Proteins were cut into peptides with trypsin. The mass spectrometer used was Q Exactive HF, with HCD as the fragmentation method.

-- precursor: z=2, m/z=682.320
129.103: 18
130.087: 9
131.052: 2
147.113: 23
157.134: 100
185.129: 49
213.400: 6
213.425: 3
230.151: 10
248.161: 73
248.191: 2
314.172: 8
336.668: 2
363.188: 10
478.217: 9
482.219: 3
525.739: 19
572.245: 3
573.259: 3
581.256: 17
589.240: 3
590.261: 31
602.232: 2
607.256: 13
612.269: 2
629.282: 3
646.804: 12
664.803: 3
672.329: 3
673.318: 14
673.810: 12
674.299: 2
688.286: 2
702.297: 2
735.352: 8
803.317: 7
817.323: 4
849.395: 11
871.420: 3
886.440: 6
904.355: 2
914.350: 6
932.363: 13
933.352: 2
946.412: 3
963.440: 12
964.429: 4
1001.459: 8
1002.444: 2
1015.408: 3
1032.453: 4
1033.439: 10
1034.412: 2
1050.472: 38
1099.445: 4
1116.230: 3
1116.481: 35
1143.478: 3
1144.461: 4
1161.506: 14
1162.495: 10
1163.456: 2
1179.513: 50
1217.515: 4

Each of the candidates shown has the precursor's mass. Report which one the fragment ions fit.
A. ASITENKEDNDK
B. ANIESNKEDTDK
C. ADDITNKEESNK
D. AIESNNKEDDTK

(D)

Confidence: very strong
Explained peaks:
147.113  y1 +K
248.161  y2 +T
363.188  y3 +D
478.217  y4 +D
607.256  y5 +E
735.352  y6 +K
849.395  y7 +N
963.440  y8 +N
482.219  y8^2
1050.472  y9 +S
525.739  y9^2
1179.513  y10 +E
590.261  y10^2
646.804  y11^2 +I
185.129  b2 +AI
314.172  b3 +E
629.282  b6 +SNN
1001.459  b9 +KED
1116.481  b10 +D
129.103  y1-18
130.087  y1-17
230.151  y2-18
589.240  y5-18
946.412  y8-17
1032.453  y9-18
1033.439  y9-17
1161.506  y10-18
1162.495  y10-17
581.256  y10-18^2
612.269  b6-17
1099.445  b10-17
157.134  a2
673.318  prec-18^2
673.810  prec-17^2